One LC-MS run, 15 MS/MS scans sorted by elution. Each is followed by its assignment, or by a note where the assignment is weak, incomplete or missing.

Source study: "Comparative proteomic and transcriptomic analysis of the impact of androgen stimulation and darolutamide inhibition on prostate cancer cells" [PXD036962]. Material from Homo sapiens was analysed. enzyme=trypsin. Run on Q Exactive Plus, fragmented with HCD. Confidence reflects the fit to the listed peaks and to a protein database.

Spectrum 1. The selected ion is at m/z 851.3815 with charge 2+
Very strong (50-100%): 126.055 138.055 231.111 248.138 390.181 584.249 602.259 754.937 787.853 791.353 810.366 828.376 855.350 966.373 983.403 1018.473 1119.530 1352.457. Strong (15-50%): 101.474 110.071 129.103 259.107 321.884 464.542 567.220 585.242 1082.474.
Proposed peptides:
  QFNQTVQSSGNM[Oxidation]TDK at M+1 [strong, 90%]
Taxon: Homo sapiens
Measured neutral mass: 1700.748 Da (M+1 peak)
Residues whose order the peaks leave open: Q1-N3, Q4-T5, S8-K15
Ions assigned:
y(1)-H2O 129.103
a(2) 248.138
b(2)-NH3 259.107
b(3) 390.181
b(5)-NH3 602.259
y(8)-CH4SO 791.353
y(8) 855.350
y(9)-NH3 966.373
y(9) 983.403
y(10)-CH4SO 1018.473
y(10) 1082.474
y(11)-CH4SO 1119.530

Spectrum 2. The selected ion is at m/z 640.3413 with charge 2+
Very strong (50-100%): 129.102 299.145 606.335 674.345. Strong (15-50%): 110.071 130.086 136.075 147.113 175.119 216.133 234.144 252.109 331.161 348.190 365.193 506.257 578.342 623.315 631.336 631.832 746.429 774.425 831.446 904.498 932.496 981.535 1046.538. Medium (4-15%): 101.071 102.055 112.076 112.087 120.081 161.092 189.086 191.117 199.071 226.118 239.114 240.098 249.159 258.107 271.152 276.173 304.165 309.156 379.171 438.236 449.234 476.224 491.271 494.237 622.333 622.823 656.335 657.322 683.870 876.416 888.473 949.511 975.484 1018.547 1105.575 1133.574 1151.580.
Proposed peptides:
  [Formyl]-NRPPLPAGTNSK [strong, 90%]
Taxon: Homo sapiens
Measured neutral mass: 1278.668 Da
Residues whose order the peaks leave open: N1-R2, P3-L5, P6-A7
Ions assigned:
imm(R-NH3) 112.087
y(1)-H2O 129.102
y(1)-NH3 130.086
y(1) 147.113
y(2)-H2O 216.133
PAG internal 226.118
y(2) 234.144
a(2) 271.152
b(2) 299.145
y(3)-NH3 331.161
y(3) 348.190
b(3)-NH3 379.171
y(4) 449.234
b(4)-NH3 476.224
y(10)(2+) 491.271
y(5) 506.257
a(5) 578.342
b(5) 606.335
p-H2O(2+) 631.336
p-NH3(2+) 631.832
y(7)-H2O 656.335
y(7)-NH3 657.322
y(7) 674.345
a(7) 746.429
b(7) 774.425
b(8) 831.446
a(9) 904.498
b(9) 932.496
y(10) 981.535
a(10) 1018.547
b(10) 1046.538
a(11) 1105.575
b(11) 1133.574

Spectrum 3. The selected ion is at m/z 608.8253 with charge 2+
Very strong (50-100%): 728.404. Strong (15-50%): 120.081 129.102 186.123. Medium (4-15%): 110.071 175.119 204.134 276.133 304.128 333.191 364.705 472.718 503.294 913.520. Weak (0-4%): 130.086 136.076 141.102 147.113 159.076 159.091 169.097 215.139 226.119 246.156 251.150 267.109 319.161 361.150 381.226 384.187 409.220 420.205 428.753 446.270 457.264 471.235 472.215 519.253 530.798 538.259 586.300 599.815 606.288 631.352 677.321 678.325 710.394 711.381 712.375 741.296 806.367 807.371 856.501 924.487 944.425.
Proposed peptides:
  [Formyl]-GAFGKPQGTVAR [strong, 90%]
Measured neutral mass: 1215.636 Da
Residues whose order the peaks leave open: G1-A2, T9-V10
Ions assigned:
imm(F) 120.081
GT internal 159.076
y(1) 175.119
GK internal 186.123
PQ internal 226.119
y(2) 246.156
a(3) 276.133
b(3) 304.128
FGK internal 333.191
b(4) 361.150
y(7)(2+) 364.705
PQGT internal 384.187
y(8)(2+) 428.753
y(4) 446.270
y(9)(2+) 457.264
b(5)-H2O 471.235
b(5)-NH3 472.215
y(5) 503.294
y(10)(2+) 530.798
b(6) 586.300
p-H2O(2+) 599.815
y(6) 631.352
y(7)-H2O 710.394
y(7)-NH3 711.381
y(7) 728.404
y(8) 856.501
y(9) 913.520

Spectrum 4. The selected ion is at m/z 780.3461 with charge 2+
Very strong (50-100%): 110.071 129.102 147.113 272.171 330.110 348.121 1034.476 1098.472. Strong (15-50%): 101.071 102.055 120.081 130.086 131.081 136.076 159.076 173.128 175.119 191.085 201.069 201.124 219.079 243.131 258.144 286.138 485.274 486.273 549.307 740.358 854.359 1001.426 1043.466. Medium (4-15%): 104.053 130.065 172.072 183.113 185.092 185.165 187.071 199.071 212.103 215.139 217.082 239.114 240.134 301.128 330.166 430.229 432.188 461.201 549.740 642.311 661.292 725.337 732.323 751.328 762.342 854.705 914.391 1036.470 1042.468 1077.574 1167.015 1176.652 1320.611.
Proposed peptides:
  MSELPSYGEM[Oxidation]AAEK at M+1 [very strong, 99%]
Taxon: Homo sapiens
Measured neutral mass: 1558.678 Da (M+1 peak)
Residues whose order the peaks leave open: M1-S2, G8-E13
Ions assigned:
imm(E) 102.055
imm(M) 104.053
y(1)-H2O 129.102
y(1)-NH3 130.086
imm(Y) 136.076
y(1) 147.113
a(2) 191.085
b(2)-H2O 201.069
b(2) 219.079
y(2)-H2O 258.144
b(3)-H2O 330.110
y(3)-NH3 330.166
b(3) 348.121
b(4) 461.201
y(10)(2+) 549.740
y(7) 751.328
y(8) 914.391
y(9) 1001.426
y(10)-CH4SO 1034.476
y(10) 1098.472

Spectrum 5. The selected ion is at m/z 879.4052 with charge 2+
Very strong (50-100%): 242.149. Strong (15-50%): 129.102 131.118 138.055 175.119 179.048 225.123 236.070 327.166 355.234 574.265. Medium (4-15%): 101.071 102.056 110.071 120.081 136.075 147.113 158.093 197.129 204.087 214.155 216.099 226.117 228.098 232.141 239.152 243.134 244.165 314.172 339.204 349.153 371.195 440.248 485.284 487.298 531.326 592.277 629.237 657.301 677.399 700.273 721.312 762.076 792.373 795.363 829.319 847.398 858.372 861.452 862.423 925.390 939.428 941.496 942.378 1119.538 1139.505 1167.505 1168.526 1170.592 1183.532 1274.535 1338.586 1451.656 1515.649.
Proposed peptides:
  IQLEASEQHM[Oxidation]PQLGC[Carbamidomethyl] at M+1 [very strong, 99%]
Taxon: Homo sapiens
Measured neutral mass: 1756.796 Da (M+1 peak)
Residues whose order the peaks leave open: I1-Q2, E4-M10, P11-Q12
Ions assigned:
imm(Q) 101.071
imm(E) 102.056
imm(H) 110.071
y(1) 179.048
a(2) 214.155
b(2)-NH3 225.123
PQ internal 226.117
y(2) 236.070
b(2) 242.149
LE internal 243.134
LEA internal 314.172
PQL internal 339.204
y(3) 349.153
b(3) 355.234
QLE internal 371.195
y(5) 574.265
b(10)(2+) 592.277
y(6)-CH4SO 657.301
b(10)-CH4SO 1119.538
b(10) 1183.532
y(13)-CH4SO 1451.656
y(13) 1515.649

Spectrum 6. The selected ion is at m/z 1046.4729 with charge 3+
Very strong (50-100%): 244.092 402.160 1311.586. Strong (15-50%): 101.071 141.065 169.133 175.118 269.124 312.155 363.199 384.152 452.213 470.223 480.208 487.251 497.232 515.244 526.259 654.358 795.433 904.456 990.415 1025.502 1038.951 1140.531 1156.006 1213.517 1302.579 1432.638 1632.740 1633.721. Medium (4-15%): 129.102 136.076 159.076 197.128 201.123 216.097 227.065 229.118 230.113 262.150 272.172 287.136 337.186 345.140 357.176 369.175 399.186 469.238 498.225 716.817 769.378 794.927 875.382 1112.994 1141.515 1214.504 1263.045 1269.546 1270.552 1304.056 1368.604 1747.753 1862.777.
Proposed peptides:
  GTQDLPVDSFSQNDSIYEDQQDKYTSR at M+1 [very strong, 99%]
Taxon: Homo sapiens
Measured neutral mass: 3136.397 Da (M+1 peak)
Residues whose order the peaks leave open: G1-T2, S9-F10, S11-N13, S15-I16
Ions assigned:
imm(Q) 101.071
imm(Y) 136.076
b(2)-H2O 141.065
b(2) 159.076
PV-CO internal 169.133
y(1) 175.118
PV internal 197.128
SI internal 201.123
SQ internal 216.097
DL internal 229.118
TQ internal 230.113
QD internal 244.092
y(2) 262.150
b(3)-H2O 269.124
b(3) 287.136
PVD internal 312.155
TQD internal 345.140
QDL internal 357.176
y(3) 363.199
b(4)-H2O 384.152
PVDS internal 399.186
b(4) 402.160
a(5) 487.251
b(5)-H2O 497.232
b(5)-NH3 498.225
b(5) 515.244
y(4) 526.259
y(5) 654.358
y(11)(2+) 716.817
y(6) 769.378
y(8) 1025.502
y(17)(2+) 1038.951
y(9) 1140.531
y(19)(2+) 1156.006
y(20)(2+) 1213.517
y(21)(2+) 1263.045
y(10) 1269.546
y(10) M+1 1270.552
y(22)-H2O(2+) 1302.579
y(22)(2+) 1311.586
y(11) 1432.638
y(13) 1632.740
y(14) 1747.753

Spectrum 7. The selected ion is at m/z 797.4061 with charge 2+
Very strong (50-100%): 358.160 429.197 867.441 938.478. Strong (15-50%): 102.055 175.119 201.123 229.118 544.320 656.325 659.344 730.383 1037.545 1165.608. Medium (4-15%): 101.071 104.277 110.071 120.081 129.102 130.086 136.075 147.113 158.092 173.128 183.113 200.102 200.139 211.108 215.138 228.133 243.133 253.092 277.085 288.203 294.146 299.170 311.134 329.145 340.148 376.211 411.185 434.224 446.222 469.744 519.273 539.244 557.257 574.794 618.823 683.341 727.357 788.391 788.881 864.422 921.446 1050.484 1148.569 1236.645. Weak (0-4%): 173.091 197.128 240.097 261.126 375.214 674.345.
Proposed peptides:
  [Formyl]-SLEAQVAHADQQLR [moderate, 80%]
  other [very weak, 20%]
Measured neutral mass: 1592.798 Da
Ions assigned:
imm(Q) 101.071
imm(E) 102.055
imm(H) 110.071
y(1)-NH3 158.092
y(1) 175.119
AQ internal 200.102
QV-CO internal 200.139
a(2) 201.123
b(2)-H2O 211.108
LE-CO internal 215.138
QV internal 228.133
b(2) 229.118
LE internal 243.133
y(2) 288.203
AQV internal 299.170
EAQ-H2O internal 311.134
EAQ internal 329.145
b(3)-H2O 340.148
b(3) 358.160
b(4)-H2O 411.185
b(4) 429.197
y(7)(2+) 434.224
y(8)(2+) 469.744
y(9)(2+) 519.273
b(5)-H2O 539.244
y(4) 544.320
b(5) 557.257
y(10)-NH3(2+) 574.794
y(11)(2+) 618.823
b(6) 656.325
y(5) 659.344
y(12)-H2O(2+) 674.345
y(12)(2+) 683.341
b(7) 727.357
y(6) 730.383
p-H2O(2+) 788.391
p-NH3(2+) 788.881
b(8) 864.422
y(7) 867.441
y(8)-NH3 921.446
y(8) 938.478
y(9) 1037.545
b(10) 1050.484
y(10)-NH3 1148.569
y(10) 1165.608
y(11) 1236.645

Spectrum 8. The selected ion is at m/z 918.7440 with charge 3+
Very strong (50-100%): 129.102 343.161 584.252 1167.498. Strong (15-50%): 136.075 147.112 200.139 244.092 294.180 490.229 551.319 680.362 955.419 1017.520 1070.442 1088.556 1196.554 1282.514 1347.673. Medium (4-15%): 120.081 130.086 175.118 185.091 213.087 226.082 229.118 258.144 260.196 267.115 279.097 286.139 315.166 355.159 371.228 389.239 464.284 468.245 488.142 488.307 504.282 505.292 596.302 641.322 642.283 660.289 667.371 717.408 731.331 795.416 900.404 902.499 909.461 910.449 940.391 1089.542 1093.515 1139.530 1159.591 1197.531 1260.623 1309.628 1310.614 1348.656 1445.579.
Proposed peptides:
  AKPEGALQN[Deamidated]NDGLYDPDC[Carbamidomethyl]DESGLFK [moderate, 65%]
  AKPEGALQNN[Deamidated]DGLYDPDC[Carbamidomethyl]DESGLFK [very weak, 30%]
  AKPEGALQ[Deamidated]NNDGLYDPDC[Carbamidomethyl]DESGLFK [very weak, 5%]
Localization is not certain.
Taxon: Homo sapiens
Measured neutral mass: 2753.210 Da
Ions assigned for the first candidate:
imm(F) 120.081
y(1)-H2O 129.102
y(1)-NH3 130.086
imm(Y) 136.075
y(1) 147.112
DP-CO internal 185.091
b(2) 200.139
DP internal 213.087
QN[Deamidated] internal 244.092
SGL internal 258.144
YD internal 279.097
DGL internal 286.139
y(2) 294.180
PEGA internal 355.159
y(4) 464.284
PEGAL internal 468.245
DPDC[Carbamidomethyl] internal 488.142
y(5) 551.319
y(10)(2+) 584.252
PEGALQ internal 596.302
b(7) 667.371
y(6) 680.362
b(17)(2+) 900.404
b(9) 910.449
y(8) 955.419
y(9) 1070.442
b(11) 1139.530
y(10) 1167.498
b(12) 1196.554
y(11) 1282.514
b(13) 1309.628
y(12) 1445.579

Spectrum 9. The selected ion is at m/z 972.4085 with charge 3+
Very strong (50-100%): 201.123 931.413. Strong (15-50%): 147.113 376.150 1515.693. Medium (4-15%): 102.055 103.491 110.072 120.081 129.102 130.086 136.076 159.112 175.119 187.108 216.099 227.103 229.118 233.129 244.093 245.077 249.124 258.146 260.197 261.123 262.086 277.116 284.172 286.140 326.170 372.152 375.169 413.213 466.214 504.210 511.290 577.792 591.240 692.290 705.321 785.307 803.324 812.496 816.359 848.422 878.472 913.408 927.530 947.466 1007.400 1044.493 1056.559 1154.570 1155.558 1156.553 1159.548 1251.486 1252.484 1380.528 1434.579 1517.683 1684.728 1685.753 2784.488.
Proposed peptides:
  DLPYDQSTWEEDEM[Oxidation]NIPEYEEHK at M+2 [strong, 85%]
  other [very weak, 15%]
Taxon: Homo sapiens
Measured neutral mass: 2914.204 Da (M+2 peak)
Residues whose order the peaks leave open: D1-L2, Y4-N15, P17-E18, Y19-E20
Ions assigned:
imm(E) 102.055
imm(H) 110.072
y(1)-H2O 129.102
y(1)-NH3 130.086
imm(Y) 136.076
y(1) 147.113
a(2) 201.123
QS internal 216.099
PE internal 227.103
b(2) 229.118
PY-CO internal 233.129
DQ internal 244.093
ED internal 245.077
PY internal 261.123
M[Oxidation]N internal 262.086
y(2) 284.172
b(3) 326.170
STW internal 375.169
PYD internal 376.150
y(3) 413.213
y(7)(2+) 466.214
PYDQ internal 504.210
PYDQS internal 591.240
PYDQST internal 692.290
y(5) 705.321
PEYEEH internal 785.307
y(6)-H2O 816.359
y(7)-H2O 913.408
y(7) 931.413
y(8) 1044.493

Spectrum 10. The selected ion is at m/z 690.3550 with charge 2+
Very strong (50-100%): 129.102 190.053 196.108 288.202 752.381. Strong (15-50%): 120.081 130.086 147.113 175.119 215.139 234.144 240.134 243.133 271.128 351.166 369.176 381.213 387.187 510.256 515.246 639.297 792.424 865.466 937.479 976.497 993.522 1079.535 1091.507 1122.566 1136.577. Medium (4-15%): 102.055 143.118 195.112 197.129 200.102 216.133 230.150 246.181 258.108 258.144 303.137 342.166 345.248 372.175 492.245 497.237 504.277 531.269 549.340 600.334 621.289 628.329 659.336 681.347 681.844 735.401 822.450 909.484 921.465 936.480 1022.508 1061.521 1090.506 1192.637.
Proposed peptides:
  [Formyl]-TKEQILEEFSK [strong, 90%]
Taxon: Homo sapiens
Measured neutral mass: 1378.695 Da
Residues whose order the peaks leave open: T1-K2
Ions assigned:
a(1) 102.055
imm(F) 120.081
y(1)-H2O 129.102
y(1)-NH3 130.086
y(1) 147.113
LE-CO internal 215.139
y(2)-H2O 216.133
a(2) 230.150
y(2) 234.144
b(2)-H2O 240.134
LE internal 243.133
EQ internal 258.108
b(2) 258.144
b(3)-H2O 369.176
LEE internal 372.175
y(3) 381.213
b(3) 387.187
y(4)-H2O 492.245
b(4)-H2O 497.237
y(4) 510.256
b(4) 515.246
a(5) 600.334
y(5)-H2O 621.289
b(5) 628.329
y(5) 639.297
p-H2O(2+) 681.347
p-NH3(2+) 681.844
y(6) 752.381
y(7) 865.466
y(8)-NH3 976.497
y(8) 993.522
y(9) 1122.566

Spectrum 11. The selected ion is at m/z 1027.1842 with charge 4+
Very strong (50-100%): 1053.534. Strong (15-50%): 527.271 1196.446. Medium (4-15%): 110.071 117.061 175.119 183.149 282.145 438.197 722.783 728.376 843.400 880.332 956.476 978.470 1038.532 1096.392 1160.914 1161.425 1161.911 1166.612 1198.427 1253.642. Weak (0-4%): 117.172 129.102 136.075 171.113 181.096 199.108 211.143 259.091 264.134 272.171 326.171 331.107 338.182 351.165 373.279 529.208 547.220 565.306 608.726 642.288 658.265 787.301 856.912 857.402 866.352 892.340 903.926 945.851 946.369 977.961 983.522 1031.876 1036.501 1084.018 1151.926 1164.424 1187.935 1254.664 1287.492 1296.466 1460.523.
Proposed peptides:
  HTEDREEGM[Oxidation]DVEEGEMGDEEAPTTC[Carbamidomethyl]SIPIDYNLYR at M+2 [very strong, 99%]
Taxon: Homo sapiens
Measured neutral mass: 4104.708 Da (M+2 peak)
Residues whose order the peaks leave open: H1-D10, G14-E15, G17-D18, P22-C25, N32-L33
Ions assigned:
imm(H) 110.071
imm(Y) 136.075
PT-CO internal 171.113
y(1) 175.119
PT-H2O internal 181.096
IP-CO internal 183.149
PT internal 199.108
IP internal 211.143
EE internal 259.091
PID internal 326.171
y(2) 338.182
y(8)(2+) 527.271
y(4) 565.306
b(10)(2+) 608.726
b(11)(2+) 658.265
b(12)(2+) 722.783
y(5) 728.376
b(13)(2+) 787.301
y(6) 843.400
y(14)(2+) 856.912
b(15)(2+) 880.332
b(16)(2+) 945.851
y(7) 956.476
b(18)(2+) 1031.876
y(8)-NH3 1036.501
y(8) 1053.534
b(19)(2+) 1096.392
b(20)-H2O(2+) 1151.926
b(20)(2+) 1160.914
b(20)(2+) M+1 1161.425
y(9) 1166.612
b(21)-NH3(2+) 1187.935
b(21)(2+) 1196.446
b(10)-H2O 1198.427
y(10) 1253.642
b(26)-H2O(2+) 1460.523

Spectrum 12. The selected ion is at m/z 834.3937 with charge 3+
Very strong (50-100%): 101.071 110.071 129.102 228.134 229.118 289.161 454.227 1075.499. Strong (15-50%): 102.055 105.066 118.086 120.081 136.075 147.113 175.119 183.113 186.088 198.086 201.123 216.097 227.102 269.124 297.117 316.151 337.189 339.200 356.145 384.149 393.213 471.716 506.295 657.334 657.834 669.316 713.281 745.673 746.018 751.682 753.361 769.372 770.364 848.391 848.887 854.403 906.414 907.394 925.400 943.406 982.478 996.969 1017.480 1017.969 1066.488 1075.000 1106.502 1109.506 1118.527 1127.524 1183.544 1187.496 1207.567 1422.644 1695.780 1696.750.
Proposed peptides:
  SMNLRPEEDDIPWEDLRDNR at M+1 [weak, 60%]
  other [weak, 40%]
Measured neutral mass: 2500.159 Da (M+1 peak)
Ions assigned:
imm(E) 102.055
y(1) 175.119
y(2) 289.161
y(5)(2+) 337.189
y(10)(2+) 657.334
y(10)(2+) M+1 657.834
b(18)(2+) 1106.502
y(9)-NH3 1183.544
b(10) 1187.496

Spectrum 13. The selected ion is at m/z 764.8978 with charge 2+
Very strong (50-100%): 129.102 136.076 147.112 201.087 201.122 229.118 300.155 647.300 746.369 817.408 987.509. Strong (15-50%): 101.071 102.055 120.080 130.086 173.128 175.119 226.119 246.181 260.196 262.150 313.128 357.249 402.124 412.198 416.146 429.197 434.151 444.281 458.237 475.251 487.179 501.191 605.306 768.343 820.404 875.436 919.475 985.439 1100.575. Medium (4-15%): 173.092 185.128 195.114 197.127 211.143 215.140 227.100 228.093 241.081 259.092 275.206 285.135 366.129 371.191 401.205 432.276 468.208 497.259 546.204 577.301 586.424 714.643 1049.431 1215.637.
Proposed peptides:
  DLAEIGIAVGN[Deamidated]NDVK [strong, 95%]
Taxon: Homo sapiens
Measured neutral mass: 1527.781 Da
Residues whose order the peaks leave open: D1-L2, G6-I7, G10-N11, N12-D13
Ions assigned:
imm(E) 102.055
y(1)-H2O 129.102
y(1)-NH3 130.086
y(1) 147.112
a(2) 201.122
b(2) 229.118
y(2) 246.181
b(3) 300.155
AEIG internal 371.191
a(4) 401.205
GN[Deamidated]ND internal 402.124
b(4) 429.197
y(4) 475.251
y(6) 647.300
y(7) 746.369
y(8) 817.408
y(10) 987.509

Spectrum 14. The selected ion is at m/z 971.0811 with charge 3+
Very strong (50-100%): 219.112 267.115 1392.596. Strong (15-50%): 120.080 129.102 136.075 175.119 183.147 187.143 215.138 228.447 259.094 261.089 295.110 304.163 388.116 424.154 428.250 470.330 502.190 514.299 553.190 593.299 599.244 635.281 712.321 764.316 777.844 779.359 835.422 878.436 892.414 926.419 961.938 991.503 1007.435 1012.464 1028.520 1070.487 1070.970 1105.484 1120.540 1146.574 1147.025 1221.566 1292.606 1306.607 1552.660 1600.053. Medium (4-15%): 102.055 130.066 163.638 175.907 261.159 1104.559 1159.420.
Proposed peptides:
  YMEEM[Oxidation]ADTADAIEMATLDKEMAEER at M+2 [very strong, 99%]
Taxon: Homo sapiens
Measured neutral mass: 2910.221 Da (M+2 peak)
Residues whose order the peaks leave open: Y1-M2, A6-D7, D10-I12, M21-E23
Ions assigned:
imm(E) 102.055
imm(Y) 136.075
y(1) 175.119
TL-CO internal 187.143
TL internal 215.138
ME internal 261.089
a(2) 267.115
b(2) 295.110
y(2) 304.163
b(3) 424.154
b(4) 553.190
y(5) 635.281
y(12)(2+) 712.321
y(6) 764.316
y(7) 892.414
y(16)(2+) 926.419
y(17)(2+) 961.938
y(8) 1007.435
y(18)(2+) 1012.464
y(20)(2+) 1105.484
y(9) 1120.540
y(10) 1221.566
y(11) 1292.606
y(13) 1552.660

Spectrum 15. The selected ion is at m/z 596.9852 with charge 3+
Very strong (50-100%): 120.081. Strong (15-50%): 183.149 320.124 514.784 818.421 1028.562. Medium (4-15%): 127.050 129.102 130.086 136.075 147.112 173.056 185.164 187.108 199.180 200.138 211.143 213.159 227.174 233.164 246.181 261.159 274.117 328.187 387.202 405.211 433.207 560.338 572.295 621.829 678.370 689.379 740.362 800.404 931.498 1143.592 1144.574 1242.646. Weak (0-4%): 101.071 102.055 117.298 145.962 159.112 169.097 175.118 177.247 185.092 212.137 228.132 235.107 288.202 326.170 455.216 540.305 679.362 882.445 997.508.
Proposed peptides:
  GDFLIVDPIEEGEKVK at M+1 [very strong, 99%]
Taxon: Homo sapiens
Measured neutral mass: 1787.934 Da (M+1 peak)
Residues whose order the peaks leave open: G1-D2, G12-K14
Ions assigned:
imm(E) 102.055
imm(F) 120.081
y(1)-H2O 129.102
y(1)-NH3 130.086
y(1) 147.112
b(2) 173.056
PI-CO internal 183.149
IV-CO internal 185.164
LI-CO internal 199.180
PI internal 211.143
IV internal 213.159
LI internal 227.174
FL-CO internal 233.164
y(2) 246.181
FL internal 261.159
b(3) 320.124
DPI internal 326.170
IVD internal 328.187
a(4) 405.211
b(4) 433.207
y(9)(2+) 514.784
y(5) 560.338
y(10)(2+) 572.295
y(11)(2+) 621.829
y(12)(2+) 678.370
y(6) 689.379
y(7)-H2O 800.404
y(7) 818.421
y(8) 931.498
y(9) 1028.562
y(10) 1143.592
y(11) 1242.646